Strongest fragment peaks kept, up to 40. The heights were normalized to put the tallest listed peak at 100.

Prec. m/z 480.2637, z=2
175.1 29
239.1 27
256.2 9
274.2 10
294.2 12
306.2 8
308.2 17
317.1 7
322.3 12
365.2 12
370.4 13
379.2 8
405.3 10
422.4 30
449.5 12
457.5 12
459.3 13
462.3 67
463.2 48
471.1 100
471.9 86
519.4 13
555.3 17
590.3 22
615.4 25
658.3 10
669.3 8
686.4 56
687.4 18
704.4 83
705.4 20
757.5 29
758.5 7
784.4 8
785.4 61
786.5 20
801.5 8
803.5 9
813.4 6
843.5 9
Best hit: VRNANMVR
Posterior probability: 0.99
Monoisotopic mass: 958.5131 Da | Error: -0.2 ppm | Bonds covered: 6 of 7 | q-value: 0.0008 | Species: Staphylococcus aureus | Residues whose order the peaks leave open: V1-R2
Peak identities: 471.1: p-18^2; 704.4: y6; 785.4: b7; 686.4: b6; 757.5: a7; 175.1: y1; 239.1: b2-17; 590.3: y5; 705.4: y6+i; 786.5: b7+i; 687.4: b6+i; 555.3: b5; 370.4: b3; 519.4: y4; 274.2: y2; 405.3: y3; 256.2: b2; 669.3: b6-17

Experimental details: The biological material was derived from Staphylococcus aureus subsp. aureus str. Newman. Conditions of this sample: strain: Newman; material: cells; medium: chemically defined medium without methionine; treatment: methionine addition after methionine deprivation; dose: 10 mM methionine. Digestion: trypsin. Fragment m/z values are accurate only to about 0.5.